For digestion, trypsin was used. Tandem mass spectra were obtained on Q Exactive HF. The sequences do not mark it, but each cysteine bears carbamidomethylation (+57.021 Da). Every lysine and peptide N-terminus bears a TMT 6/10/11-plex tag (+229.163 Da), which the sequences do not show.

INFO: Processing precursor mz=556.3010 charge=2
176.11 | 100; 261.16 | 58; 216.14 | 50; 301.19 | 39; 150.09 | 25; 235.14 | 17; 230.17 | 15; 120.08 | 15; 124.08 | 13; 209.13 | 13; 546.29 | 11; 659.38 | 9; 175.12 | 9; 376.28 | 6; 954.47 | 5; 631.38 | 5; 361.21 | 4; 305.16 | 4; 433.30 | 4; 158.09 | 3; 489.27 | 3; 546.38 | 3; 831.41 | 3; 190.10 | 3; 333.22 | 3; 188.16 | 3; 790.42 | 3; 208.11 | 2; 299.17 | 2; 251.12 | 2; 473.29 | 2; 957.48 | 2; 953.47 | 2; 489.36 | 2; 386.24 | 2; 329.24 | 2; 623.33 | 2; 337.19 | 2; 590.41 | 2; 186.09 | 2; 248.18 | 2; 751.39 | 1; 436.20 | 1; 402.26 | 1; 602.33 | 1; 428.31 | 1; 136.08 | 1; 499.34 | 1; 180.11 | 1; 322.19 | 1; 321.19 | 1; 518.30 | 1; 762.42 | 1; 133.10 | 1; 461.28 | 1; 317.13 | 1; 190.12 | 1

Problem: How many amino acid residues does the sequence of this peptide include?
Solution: Number of residues: 7.

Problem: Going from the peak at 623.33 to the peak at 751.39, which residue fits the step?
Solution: That is a gap of 128.06, so it matches glutamine (Q) (residue mass 128.06).

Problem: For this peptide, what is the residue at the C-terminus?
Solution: Arginine, written R.

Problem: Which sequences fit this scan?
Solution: MQGLMFR
Estimated confidence: very strong

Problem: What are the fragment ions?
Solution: 120.08 (immonium F), 158.09 (y1-NH3), 175.12 (y1), 230.17 (whole tag), 305.16 (y2-NH3), 322.19 (y2), 333.22 (a1), 361.21 (b1), 436.20 (y3-NH3), 461.28 (a2), 489.27 (b2), 518.30 (a3), 546.29 (b3), 623.33 (y5), 631.38 (a4), 659.38 (b4), 751.39 (y6), 762.42 (a5), 790.42 (b5)